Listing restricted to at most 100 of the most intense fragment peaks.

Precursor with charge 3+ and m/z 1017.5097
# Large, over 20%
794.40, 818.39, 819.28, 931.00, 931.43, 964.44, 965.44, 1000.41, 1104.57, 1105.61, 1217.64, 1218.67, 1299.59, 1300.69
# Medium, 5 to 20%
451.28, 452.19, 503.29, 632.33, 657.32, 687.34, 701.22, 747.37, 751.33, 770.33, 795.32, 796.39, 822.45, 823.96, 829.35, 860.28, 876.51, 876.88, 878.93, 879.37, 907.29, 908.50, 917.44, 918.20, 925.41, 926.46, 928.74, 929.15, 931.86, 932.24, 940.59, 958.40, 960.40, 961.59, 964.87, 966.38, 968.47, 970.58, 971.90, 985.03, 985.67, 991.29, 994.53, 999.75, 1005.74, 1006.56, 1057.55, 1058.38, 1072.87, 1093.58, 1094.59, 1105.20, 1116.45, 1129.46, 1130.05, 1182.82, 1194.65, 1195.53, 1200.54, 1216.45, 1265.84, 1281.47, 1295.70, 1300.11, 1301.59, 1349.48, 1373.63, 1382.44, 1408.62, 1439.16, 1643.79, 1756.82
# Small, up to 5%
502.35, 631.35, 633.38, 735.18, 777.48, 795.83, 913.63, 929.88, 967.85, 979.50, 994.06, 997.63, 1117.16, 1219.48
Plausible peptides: {"ELPEFEGDVLAVGSQALTTEGIYEDVIR": 0.99}
Molecular formula: C135H212N32O48
Theoretical neutral mass: 3049.5132 Da
Precursor error: -1.9 ppm
Bond coverage: 14 of 27
From protein: Protein Niban 3 (NIBAN3, Q86XR2)
Measured neutral mass: 3049.507 Da
Annotated peaks: 502.35 y4; 631.35 y5; 794.40 y6; 795.32 y6 13C; 876.88 y16++; 929.15 b18++; 961.59 y18++; 964.44 y8; 979.50 b19++; 1072.87 b21++; 1093.58 y9; 1094.59 y9 13C; 1129.46 b10; 1194.65 y10; 1195.53 y10 13C; 1200.54 b11; 1295.70 y11; 1299.59 b12; 1382.44 b26++; 1408.62 y12; 1439.16 b27++

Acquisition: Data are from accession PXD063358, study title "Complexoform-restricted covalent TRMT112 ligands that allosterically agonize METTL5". The sample originates from Homo sapiens. Sample conditions: strain: Ramos; material: cells; extract: streptavidin enrichment of probe-labelled proteins (protein-directed ABPP); method: TMT multiplex, MS3, Orbitrap; multiplexed conditions: DMSO or competitors FWG-1A, FWG-1B, FWG-2A, FWG-2B (50 µM, 3 h) followed by alkyne probes FWG-3A, FWG-3B, FWG-4A, FWG-4B (10 µM, 1 h); fraction: 05. The digesting enzyme was trypsin. Method used for fragmentation: CID. MS2 resolution: low (0.5 m/z tolerance).